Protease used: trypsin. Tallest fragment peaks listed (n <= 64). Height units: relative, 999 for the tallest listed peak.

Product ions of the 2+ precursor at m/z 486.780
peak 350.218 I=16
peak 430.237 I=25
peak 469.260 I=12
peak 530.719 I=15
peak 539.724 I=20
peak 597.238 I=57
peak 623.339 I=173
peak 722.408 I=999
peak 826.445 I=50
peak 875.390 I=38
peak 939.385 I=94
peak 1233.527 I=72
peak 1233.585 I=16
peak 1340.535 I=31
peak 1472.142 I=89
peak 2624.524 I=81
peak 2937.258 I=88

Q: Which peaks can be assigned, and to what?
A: 623.339 (y5); 722.408 (y6); 430.237 (y7²⁺); 350.218 (b3); 826.445 (b7)

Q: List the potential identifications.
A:
1) LHVSLFEK (prob. 0.99)

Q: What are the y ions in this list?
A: y5, y6 and y7.

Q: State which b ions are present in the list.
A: b3 and b7.

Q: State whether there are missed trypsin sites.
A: It has none.